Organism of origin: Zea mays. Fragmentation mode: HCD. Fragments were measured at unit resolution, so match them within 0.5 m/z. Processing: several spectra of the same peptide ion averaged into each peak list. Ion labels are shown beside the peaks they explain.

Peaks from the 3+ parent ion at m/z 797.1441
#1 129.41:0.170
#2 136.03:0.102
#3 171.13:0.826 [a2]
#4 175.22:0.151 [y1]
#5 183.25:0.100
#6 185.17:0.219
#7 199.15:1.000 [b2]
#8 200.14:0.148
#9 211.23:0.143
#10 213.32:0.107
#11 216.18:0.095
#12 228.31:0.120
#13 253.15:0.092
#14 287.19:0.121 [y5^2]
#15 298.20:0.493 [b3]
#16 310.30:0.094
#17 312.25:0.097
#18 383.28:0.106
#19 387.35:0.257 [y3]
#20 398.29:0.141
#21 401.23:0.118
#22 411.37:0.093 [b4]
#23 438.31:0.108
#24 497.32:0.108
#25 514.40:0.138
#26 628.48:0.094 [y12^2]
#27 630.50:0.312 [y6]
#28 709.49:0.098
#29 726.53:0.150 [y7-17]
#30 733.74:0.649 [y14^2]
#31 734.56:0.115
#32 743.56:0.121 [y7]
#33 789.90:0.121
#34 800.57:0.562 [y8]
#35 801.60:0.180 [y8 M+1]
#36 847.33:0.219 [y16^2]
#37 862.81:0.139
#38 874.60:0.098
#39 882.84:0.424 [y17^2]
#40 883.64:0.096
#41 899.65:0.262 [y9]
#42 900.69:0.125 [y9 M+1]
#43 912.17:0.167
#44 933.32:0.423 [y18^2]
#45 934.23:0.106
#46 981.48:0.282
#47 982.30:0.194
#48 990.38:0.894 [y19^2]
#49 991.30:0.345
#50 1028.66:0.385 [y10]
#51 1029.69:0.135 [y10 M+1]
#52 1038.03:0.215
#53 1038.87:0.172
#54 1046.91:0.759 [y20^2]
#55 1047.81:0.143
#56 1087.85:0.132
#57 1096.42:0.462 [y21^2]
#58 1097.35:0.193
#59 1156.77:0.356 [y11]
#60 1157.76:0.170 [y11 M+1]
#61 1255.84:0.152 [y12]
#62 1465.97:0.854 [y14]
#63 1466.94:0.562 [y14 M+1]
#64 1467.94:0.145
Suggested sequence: VVVLNTANLPLVKEVGLGADLVR (confidence 99%)
Molecular formula: C108H189N29O31 | Monoisotopic mass: 2388.4104 Da | Share of listed intensity explained: 69% | Order not shown by the fragments: N8-L9, P10-L11, A19-D20, L21-V22